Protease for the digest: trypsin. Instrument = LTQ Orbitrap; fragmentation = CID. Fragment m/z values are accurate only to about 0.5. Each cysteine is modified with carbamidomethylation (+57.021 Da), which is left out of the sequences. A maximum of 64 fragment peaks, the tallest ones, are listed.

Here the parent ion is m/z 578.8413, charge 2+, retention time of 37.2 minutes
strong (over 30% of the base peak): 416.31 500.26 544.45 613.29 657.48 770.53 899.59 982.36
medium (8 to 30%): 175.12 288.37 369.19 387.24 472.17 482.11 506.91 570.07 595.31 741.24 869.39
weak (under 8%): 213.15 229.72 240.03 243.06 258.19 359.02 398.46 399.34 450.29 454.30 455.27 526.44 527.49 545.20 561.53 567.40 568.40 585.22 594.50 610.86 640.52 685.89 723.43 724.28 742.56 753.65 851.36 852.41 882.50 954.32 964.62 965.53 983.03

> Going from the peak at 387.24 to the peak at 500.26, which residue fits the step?
The residue matching the gap of 113.02 is leucine or isoleucine (L/I), residue mass 113.08.

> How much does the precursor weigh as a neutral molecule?
The value is 1155.668 Da, the product of (m/z − 1.00728) and 2.

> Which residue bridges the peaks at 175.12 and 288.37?
Peak-to-peak difference 113.25; matches leucine or isoleucine (L/I), residue mass 113.08.

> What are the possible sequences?
1) SGIEILQQIR (secure)

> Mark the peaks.
175.12 -> y1 | 288.37 -> y2 | 416.31 -> y3 | 544.45 -> y4 | 657.48 -> y5 | 770.53 -> y6 | 899.59 -> y7 | 450.29 -> y7^2 | 506.91 -> y8^2 | 258.19 -> b3 | 387.24 -> b4 | 500.26 -> b5 | 613.29 -> b6 | 869.39 -> b8 | 640.52 -> y5-17 | 882.50 -> y7-17 | 369.19 -> b4-18 | 595.31 -> b6-18 | 723.43 -> b7-18 | 851.36 -> b8-18 | 964.62 -> b9-18 | 965.53 -> b9-17 | 570.07 -> parent-18^2 | 724.28 -> b7-18 isotope